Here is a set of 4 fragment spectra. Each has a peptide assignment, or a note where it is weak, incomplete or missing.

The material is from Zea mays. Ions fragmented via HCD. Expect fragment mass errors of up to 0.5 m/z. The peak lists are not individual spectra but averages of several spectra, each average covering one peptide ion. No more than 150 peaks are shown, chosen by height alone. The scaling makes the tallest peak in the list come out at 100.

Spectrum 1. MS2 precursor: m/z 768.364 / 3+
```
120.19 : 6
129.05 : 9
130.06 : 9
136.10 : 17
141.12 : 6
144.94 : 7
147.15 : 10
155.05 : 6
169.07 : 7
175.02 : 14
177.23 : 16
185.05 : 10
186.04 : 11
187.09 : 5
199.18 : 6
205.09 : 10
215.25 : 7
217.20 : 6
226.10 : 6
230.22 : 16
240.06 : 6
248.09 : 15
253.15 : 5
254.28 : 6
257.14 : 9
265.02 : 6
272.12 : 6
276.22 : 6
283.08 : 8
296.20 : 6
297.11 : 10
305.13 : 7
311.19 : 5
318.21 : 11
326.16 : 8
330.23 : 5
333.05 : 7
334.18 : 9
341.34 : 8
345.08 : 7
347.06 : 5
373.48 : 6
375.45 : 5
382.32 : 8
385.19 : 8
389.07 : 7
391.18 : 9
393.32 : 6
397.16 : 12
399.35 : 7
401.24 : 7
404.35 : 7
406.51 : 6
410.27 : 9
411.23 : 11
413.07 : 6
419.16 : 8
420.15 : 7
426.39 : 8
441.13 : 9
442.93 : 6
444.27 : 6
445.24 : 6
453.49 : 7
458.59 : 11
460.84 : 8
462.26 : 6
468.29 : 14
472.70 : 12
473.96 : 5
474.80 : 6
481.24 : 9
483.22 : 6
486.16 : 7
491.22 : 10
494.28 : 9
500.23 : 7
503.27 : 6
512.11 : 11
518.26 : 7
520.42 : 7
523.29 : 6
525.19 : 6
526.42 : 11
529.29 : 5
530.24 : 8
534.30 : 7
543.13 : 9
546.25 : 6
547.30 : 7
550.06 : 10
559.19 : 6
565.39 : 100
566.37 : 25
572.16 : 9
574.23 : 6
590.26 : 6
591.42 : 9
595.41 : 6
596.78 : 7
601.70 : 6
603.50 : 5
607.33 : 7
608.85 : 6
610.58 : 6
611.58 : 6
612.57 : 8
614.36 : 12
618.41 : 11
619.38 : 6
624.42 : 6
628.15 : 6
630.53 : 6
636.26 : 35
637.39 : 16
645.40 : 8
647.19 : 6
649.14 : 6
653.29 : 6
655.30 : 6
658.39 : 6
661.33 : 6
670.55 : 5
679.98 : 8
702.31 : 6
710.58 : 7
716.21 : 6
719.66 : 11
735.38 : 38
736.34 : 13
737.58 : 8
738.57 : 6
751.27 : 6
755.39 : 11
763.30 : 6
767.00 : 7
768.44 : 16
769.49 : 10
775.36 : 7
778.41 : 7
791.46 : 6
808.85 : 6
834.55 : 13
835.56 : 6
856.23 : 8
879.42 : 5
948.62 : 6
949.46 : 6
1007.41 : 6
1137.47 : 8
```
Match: GFQQGLYM(ox)GN(deam)GGGANVVAPGYTK (80%); else GFQQGLYM(ox)GNGGGAN(deam)VVAPGYTK (20%)
The peaks do not settle the modification site.
Fragment assignments (best match):
* 129.05 = y1-H2O
* 130.06 = y1-NH3
* 136.10 = imm Y
* 147.15 = y1
* 177.23 = a2
* 205.09 = b2
* 230.22 = y2-H2O
* 248.09 = y2
* 411.23 = y3
* 468.29 = y4
* 518.26 = b5
* 565.39 = y5
* 566.37 = y5+i
* 614.36 = b12²⁺ or b6-NH3
* 618.41 = y6-H2O
* 636.26 = y6
* 637.39 = y6+i
* 735.38 = y7
* 736.34 = y7+i
* 755.39 = y16²⁺
* 834.55 = y8 or b17²⁺
* 948.62 = y9

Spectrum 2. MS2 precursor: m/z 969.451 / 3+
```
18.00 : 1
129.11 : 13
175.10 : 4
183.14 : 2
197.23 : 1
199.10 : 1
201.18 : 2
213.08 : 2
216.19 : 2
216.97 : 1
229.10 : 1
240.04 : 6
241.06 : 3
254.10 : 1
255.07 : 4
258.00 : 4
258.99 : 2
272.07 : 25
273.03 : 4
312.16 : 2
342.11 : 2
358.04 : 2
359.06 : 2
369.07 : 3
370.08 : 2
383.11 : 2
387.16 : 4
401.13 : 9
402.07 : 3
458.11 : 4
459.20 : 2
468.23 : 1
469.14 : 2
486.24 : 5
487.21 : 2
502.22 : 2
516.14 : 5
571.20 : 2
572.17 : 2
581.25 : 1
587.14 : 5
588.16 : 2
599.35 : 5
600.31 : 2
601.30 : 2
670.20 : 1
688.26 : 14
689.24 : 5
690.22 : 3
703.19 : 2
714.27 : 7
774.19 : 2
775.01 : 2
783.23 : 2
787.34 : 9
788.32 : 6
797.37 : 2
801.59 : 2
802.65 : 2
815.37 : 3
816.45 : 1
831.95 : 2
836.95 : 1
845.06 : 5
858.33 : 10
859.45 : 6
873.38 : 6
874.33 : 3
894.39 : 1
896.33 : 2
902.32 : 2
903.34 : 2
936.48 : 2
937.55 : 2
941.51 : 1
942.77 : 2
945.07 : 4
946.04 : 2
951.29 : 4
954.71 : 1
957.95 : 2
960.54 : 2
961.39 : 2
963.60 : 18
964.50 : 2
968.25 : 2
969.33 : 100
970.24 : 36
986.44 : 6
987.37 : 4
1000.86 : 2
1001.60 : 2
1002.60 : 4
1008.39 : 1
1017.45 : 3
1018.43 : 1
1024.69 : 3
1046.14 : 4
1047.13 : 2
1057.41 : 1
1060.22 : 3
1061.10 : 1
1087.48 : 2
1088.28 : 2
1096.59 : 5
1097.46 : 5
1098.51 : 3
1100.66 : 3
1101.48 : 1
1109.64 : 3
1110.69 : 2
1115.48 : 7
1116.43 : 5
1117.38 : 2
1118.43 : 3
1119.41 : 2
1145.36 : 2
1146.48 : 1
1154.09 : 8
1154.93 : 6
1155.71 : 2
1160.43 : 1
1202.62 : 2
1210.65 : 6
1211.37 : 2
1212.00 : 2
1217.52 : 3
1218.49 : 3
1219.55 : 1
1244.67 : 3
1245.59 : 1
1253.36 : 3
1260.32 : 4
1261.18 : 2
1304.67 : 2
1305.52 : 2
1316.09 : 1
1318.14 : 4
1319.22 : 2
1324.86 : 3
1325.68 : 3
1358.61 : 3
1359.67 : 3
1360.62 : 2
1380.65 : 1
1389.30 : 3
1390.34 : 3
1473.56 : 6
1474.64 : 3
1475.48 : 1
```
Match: KEEVLDTSDTVSKDN(deam)EEQAVTADEPR (75%); else KEEVLDTSDTVSKDNEEQ(deam)AVTADEPR (25%)
The peaks do not settle the modification site.
Fragment assignments (best match):
* 175.10 = y1
* 201.18 = y3²⁺
* 240.04 = b2-H2O
* 254.10 = y2-H2O
* 255.07 = y2-NH3
* 258.00 = b2
* 272.07 = y2
* 369.07 = b3-H2O
* 383.11 = y3-H2O
* 387.16 = b3
* 401.13 = y3
* 402.07 = y3+i
* 468.23 = b4-H2O
* 469.14 = b4-NH3
* 486.24 = b4
* 487.21 = b4+i
* 516.14 = y4
* 581.25 = b5-H2O
* 587.14 = y5
* 588.16 = y5+i
* 599.35 = b5
* 600.31 = b5+i
* 670.20 = y6-H2O
* 688.26 = y6
* 689.24 = y6+i
* 714.27 = b6
* 787.34 = y7
* 788.32 = y7+i
* 797.37 = b7-H2O
* 815.37 = b7
* 816.45 = b7+i
* 831.95 = b15²⁺
* 858.33 = y8
* 859.45 = y8+i
* 896.33 = b16²⁺
* 902.32 = b8
* 903.34 = b8+i
* 963.60 = prec-H2O³⁺
* 986.44 = y9
* 987.37 = y9+i
* 1017.45 = b9
* 1018.43 = b9+i
* 1115.48 = y10
* 1116.43 = y10+i
* 1118.43 = b10
* 1119.41 = b10+i
* 1160.43 = b21²⁺
* 1217.52 = b11
* 1218.49 = b11+i
* 1304.67 = b12
* 1305.52 = b12+i
* 1318.14 = b24²⁺
* 1359.67 = y12
* 1360.62 = y12+i

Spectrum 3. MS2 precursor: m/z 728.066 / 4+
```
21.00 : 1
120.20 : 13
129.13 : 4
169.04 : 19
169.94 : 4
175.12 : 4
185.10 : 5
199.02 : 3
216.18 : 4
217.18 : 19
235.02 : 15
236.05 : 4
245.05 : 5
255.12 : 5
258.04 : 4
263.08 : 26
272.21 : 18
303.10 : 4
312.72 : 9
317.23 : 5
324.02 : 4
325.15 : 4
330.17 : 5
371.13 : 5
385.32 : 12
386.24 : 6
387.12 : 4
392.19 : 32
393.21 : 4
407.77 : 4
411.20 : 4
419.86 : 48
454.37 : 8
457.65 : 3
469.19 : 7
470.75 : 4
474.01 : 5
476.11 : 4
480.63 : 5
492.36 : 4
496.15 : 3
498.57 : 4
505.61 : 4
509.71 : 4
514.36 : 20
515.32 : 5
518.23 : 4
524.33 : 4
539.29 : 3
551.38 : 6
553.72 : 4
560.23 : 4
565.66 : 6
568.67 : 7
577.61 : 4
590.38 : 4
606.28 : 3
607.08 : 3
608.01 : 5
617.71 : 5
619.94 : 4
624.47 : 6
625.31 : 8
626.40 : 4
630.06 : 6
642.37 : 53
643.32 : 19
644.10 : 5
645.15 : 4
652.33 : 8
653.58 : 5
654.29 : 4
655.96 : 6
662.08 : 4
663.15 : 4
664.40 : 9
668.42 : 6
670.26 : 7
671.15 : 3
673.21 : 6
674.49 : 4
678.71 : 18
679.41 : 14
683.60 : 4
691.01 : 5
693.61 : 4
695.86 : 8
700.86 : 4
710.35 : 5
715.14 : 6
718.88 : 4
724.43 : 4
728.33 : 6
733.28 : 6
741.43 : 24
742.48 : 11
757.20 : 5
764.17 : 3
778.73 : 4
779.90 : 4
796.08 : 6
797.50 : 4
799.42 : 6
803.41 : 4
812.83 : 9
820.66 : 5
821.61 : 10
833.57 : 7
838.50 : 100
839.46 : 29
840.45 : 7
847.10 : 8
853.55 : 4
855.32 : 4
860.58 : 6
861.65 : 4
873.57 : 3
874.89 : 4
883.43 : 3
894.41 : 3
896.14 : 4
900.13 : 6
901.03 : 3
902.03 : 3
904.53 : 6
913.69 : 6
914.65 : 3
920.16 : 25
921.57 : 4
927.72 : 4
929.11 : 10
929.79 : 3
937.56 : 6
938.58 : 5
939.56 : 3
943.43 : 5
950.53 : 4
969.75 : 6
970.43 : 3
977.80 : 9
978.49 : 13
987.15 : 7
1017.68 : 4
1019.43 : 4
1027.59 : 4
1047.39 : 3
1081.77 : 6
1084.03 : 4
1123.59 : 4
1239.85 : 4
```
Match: FDEMSETSSSHGGHTS(ph)AGSVPVQELPR (20%); else FDEMSETSS(ph)SHGGHTSAGSVPVQELPR (15%); else FDEMSETS(ph)SSHGGHTSAGSVPVQELPR (15%); else FDEMSETSSS(ph)HGGHTSAGSVPVQELPR (15%)
The peaks do not settle the modification site.
Fragment assignments (best match):
* 120.20 = imm F
* 175.12 = y1
* 263.08 = b2
* 272.21 = y2
* 385.32 = y3
* 392.19 = b3
* 393.21 = b3+i
* 419.86 = y7²⁺
* 514.36 = y4
* 515.32 = y4+i
* 625.31 = y5-NH3
* 626.40 = y5-NH3+i
* 642.37 = y5
* 643.32 = y5+i
* 741.43 = y6
* 742.48 = y6+i
* 838.50 = y7
* 839.46 = y7+i
* 894.41 = b18-H3PO4²⁺
* 937.56 = y8
* 977.80 = b19-H2O²⁺

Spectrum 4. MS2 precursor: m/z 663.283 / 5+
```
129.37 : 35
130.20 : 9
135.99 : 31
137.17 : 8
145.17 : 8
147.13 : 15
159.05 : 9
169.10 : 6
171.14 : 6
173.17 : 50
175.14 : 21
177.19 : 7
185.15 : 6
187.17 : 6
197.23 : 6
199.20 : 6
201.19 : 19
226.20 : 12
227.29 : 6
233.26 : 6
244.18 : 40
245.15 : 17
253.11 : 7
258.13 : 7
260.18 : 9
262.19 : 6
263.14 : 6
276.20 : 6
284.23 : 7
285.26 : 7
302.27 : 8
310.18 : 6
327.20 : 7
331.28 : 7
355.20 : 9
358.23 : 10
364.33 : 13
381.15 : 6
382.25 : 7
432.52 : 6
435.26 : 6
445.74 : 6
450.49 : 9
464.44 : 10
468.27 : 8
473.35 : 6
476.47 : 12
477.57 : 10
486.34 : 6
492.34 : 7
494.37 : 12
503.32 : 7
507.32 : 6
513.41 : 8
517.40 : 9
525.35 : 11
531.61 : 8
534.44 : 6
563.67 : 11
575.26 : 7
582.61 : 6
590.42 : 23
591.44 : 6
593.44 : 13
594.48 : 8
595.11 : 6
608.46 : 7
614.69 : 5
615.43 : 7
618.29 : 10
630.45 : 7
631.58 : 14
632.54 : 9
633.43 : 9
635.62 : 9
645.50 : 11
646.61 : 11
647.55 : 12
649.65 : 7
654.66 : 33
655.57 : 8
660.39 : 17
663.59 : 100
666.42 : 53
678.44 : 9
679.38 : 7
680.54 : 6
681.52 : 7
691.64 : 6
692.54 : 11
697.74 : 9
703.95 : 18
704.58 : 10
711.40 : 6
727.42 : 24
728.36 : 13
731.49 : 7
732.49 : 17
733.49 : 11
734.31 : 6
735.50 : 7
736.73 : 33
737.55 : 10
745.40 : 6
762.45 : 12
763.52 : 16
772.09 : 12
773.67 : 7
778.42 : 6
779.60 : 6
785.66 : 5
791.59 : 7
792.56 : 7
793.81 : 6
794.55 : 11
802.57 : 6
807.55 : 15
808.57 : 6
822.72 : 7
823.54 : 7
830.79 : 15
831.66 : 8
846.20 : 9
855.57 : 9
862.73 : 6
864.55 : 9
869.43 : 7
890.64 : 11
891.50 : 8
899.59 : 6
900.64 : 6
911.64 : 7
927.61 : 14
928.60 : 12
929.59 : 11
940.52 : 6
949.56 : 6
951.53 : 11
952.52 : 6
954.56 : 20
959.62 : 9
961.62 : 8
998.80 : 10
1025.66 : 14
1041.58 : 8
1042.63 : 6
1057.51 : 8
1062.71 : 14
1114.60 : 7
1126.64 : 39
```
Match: GGYSC(cam)NN(deam)DMGFLGSAGHDPLFYSHHSNVDR (50%); else GGYSC(cam)N(deam)NDMGFLGSAGHDPLFYSHHSNVDR (45%)
The peaks do not settle the modification site.
Fragment assignments (best match):
* 135.99 = imm Y
* 175.14 = y1
* 503.32 = y4
* 525.35 = b5
* 590.42 = y5
* 591.44 = y5+i
* 666.42 = y18³⁺
* 703.95 = y19³⁺
* 727.42 = y6
* 728.36 = y6+i
* 736.73 = y12²⁺
* 864.55 = y7
* 869.43 = b8
* 951.53 = y8
* 952.52 = y8+i
* 998.80 = y18²⁺
* 1057.51 = b10
* 1114.60 = y9